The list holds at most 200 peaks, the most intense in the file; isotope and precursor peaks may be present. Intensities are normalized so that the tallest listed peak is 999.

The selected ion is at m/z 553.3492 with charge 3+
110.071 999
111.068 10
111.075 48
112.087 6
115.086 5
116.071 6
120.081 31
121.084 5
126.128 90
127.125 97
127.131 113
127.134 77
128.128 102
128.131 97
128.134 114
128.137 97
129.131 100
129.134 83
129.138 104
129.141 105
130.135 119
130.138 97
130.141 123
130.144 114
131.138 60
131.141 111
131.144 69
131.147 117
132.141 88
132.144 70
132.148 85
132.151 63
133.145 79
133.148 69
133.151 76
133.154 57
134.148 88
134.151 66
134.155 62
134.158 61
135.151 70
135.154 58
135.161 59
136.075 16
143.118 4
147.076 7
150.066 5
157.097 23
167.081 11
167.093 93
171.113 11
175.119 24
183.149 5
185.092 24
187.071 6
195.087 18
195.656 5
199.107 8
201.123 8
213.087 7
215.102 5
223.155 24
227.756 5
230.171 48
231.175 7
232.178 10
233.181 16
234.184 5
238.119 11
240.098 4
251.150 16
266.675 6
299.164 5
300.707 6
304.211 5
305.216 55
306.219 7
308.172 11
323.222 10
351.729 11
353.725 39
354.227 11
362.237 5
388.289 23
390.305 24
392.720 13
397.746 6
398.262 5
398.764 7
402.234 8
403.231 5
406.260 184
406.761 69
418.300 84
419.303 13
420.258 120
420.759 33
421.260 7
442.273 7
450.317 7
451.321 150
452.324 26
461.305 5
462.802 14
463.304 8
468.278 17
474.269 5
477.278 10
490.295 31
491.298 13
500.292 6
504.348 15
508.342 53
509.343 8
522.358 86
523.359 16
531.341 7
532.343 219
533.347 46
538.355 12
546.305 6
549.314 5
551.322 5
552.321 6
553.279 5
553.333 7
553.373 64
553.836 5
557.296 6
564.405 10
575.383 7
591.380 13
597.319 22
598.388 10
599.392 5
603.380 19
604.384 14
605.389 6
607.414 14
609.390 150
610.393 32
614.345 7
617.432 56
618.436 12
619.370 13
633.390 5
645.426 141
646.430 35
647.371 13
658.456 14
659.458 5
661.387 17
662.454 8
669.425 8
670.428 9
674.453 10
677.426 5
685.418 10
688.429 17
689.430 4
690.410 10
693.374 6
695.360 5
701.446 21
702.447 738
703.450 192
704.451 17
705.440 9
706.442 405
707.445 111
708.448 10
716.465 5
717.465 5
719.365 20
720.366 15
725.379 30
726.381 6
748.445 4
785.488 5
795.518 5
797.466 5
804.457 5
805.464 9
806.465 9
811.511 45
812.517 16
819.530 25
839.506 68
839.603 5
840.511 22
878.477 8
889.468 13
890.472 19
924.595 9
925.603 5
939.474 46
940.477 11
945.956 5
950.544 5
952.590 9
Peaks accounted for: 451.321 -> y1 +K(+304.21), 522.358 -> y2 +A, 609.390 -> y3 +S, 706.442 -> y4 +P, 353.725 -> y4(2+), 819.530 -> y5 +L, 418.300 -> b1 +(+304.21)-L, 532.343 -> b2 +N, 645.426 -> b3 +I, 702.447 -> b4 +G, 839.506 -> b5 +H, 420.258 -> b5(2+), 952.590 -> b6 +L, 591.380 -> y3-H2O, 688.429 -> y4-H2O, 685.418 -> b4-NH3, 390.305 -> a1, 504.348 -> a2, 617.432 -> a3, 674.453 -> a4, 811.511 -> a5, 924.595 -> a6, 143.118 -> internal-IG-CO, 157.097 -> internal-PS-CO, 167.081 -> internal-PS-H2O, 167.093 -> internal-GH-CO, 171.113 -> internal-IG, 185.092 -> internal-PS, 195.087 -> internal-GH, 223.155 -> internal-HL-CO, 251.150 -> internal-HL, 308.172 -> internal-IGH, 110.071 -> H immonium, 305.216 -> intact tag, 126.128 -> reporter, 127.125 -> reporter, 127.131 -> reporter, 127.134 -> reporter, 128.128 -> reporter, 128.131 -> reporter, 128.134 -> reporter, 128.137 -> reporter, 129.131 -> reporter, 129.134 -> reporter, 129.138 -> reporter, 129.141 -> reporter, 130.135 -> reporter, 130.138 -> reporter, 130.141 -> reporter, 130.144 -> reporter, 131.138 -> reporter, 131.141 -> reporter, 131.144 -> reporter, 131.147 -> reporter, 132.141 -> reporter, 132.144 -> reporter, 132.148 -> reporter, 132.151 -> reporter, 133.145 -> reporter, 133.148 -> reporter, 133.151 -> reporter, 133.154 -> reporter, 134.148 -> reporter, 134.151 -> reporter, 134.155 -> reporter, 134.158 -> reporter, 135.151 -> reporter, 135.154 -> reporter, 135.161 -> reporter, 111.075 -> H immonium isotope, 306.219 -> intact tag isotope, 354.227 -> y4(2+) isotope, 419.303 -> b1 isotope, 420.759 -> b5(2+) isotope, 421.260 -> b5(2+) 2nd isotope, 452.324 -> y1 isotope, 523.359 -> y2 isotope, 533.347 -> b2 isotope, 610.393 -> y3 isotope, 618.436 -> a3 isotope, 646.430 -> b3 isotope, 689.430 -> y4-H2O isotope, 703.450 -> b4 isotope, 704.451 -> b4 2nd isotope, 707.445 -> y4 isotope, 708.448 -> y4 2nd isotope, 812.517 -> a5 isotope, 840.511 -> b5 isotope, 925.603 -> a6 isotope
Best candidate: (+304.21)-LNIGHLPSAK(+304.21)
Probability correct: 99%
PTMs: a TMTpro tag on the N-terminus and a TMTpro tag on K10 | Monoisotopic mass: 1657.0172 Da | Precursor error: +5.2 ppm | Explained intensity: 84% | Taxon: Homo sapiens | Neutral mass: 1657.026 Da | Residues whose order the peaks leave open: none

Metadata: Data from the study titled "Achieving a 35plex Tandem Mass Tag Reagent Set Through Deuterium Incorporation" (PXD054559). The sample comes from Homo sapiens. Proteins were subjected to digestion with trypsin. Fragmentation type: HCD.